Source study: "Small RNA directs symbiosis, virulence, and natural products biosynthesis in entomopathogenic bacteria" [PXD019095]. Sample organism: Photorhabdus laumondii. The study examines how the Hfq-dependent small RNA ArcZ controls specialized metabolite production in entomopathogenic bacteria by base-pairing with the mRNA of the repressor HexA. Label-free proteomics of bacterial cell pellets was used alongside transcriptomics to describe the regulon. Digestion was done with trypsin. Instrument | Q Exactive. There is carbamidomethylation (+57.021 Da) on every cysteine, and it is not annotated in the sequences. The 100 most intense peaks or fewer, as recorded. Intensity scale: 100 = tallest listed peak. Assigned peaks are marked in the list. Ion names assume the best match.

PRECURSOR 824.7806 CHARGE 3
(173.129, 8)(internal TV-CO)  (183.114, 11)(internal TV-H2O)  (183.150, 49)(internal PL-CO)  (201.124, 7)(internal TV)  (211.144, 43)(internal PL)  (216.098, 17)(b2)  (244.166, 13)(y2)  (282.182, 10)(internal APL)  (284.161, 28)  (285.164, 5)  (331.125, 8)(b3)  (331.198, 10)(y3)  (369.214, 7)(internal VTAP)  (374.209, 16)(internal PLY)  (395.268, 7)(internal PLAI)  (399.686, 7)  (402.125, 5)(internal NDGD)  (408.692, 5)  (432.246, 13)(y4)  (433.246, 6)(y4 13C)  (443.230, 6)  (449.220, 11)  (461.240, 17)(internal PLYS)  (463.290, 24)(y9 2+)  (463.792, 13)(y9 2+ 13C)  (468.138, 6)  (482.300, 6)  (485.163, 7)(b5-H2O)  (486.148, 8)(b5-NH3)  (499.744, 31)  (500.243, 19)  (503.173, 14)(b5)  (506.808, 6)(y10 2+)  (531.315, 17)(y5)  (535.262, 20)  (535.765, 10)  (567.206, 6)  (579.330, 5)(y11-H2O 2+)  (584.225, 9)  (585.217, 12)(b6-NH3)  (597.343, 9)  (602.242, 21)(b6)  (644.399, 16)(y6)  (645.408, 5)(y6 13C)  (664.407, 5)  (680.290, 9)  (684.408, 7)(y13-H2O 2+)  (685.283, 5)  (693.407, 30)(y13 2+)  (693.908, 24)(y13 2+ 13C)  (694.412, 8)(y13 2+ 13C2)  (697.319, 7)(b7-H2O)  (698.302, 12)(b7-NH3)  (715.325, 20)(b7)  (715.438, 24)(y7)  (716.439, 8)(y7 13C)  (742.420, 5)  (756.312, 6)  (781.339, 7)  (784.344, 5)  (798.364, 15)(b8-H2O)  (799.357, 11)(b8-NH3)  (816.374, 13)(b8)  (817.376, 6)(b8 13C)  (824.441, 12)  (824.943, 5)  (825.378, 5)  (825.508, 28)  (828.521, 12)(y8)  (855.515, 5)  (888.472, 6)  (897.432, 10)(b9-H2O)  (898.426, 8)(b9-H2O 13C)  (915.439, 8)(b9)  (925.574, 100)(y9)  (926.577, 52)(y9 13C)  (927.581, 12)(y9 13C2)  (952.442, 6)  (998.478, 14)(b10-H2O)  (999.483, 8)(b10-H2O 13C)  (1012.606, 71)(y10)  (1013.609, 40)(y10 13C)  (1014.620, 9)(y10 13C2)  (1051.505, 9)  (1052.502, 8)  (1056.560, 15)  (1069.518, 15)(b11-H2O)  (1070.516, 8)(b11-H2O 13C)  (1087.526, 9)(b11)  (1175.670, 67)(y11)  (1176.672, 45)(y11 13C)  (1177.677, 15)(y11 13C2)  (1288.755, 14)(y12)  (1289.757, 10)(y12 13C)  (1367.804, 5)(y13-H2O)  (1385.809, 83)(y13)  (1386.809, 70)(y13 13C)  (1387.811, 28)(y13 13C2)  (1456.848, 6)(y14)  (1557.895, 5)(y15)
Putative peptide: TNDGDVITVTAPLYSPLAIVTSPK (high, 99%)
Modified residues: none
Theoretical neutral mass: 2471.3159 Da
Intensity explained: 80%
Bond coverage: 20 of 23
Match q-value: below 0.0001
Source protein: TonB-dependent copper receptor (GPY51_04835, A0A6L9JHA7)
Protein positions: 49-72
Observed mass: 2471.320 Da